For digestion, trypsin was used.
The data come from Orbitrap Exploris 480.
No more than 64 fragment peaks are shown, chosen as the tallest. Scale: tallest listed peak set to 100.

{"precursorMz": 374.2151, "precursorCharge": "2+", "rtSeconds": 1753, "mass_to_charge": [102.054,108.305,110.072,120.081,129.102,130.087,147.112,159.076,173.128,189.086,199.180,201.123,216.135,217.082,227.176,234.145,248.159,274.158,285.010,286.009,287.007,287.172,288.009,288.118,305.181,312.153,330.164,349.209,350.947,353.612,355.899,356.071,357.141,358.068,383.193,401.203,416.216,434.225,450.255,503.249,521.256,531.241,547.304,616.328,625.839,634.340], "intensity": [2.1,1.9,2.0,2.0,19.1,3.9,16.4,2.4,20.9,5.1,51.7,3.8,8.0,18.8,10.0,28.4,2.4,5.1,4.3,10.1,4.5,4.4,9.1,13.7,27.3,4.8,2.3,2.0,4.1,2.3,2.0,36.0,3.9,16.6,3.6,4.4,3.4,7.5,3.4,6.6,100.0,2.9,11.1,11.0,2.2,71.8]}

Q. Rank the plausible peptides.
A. {"ILSEASK": "secure"}

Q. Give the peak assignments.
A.
147.112 y(1)
234.145 y(2)
305.181 y(3)
434.225 y(4)
521.256 y(5)
634.340 y(6)
227.176 b(2)
129.102 y(1)-H2O
130.087 y(1)-NH3
216.135 y(2)-H2O
287.172 y(3)-H2O
416.216 y(4)-H2O
503.249 y(5)-H2O
616.328 y(6)-H2O
199.180 a(2)
159.076 int(AS)
173.128 int(LS-CO)
189.086 int(SE-CO)
201.123 int(LS)
217.082 int(SE)
288.118 int(SEA)
312.153 int(LSE-H2O)
330.164 int(LSE)
401.203 int(LSEA)
102.054 imm. E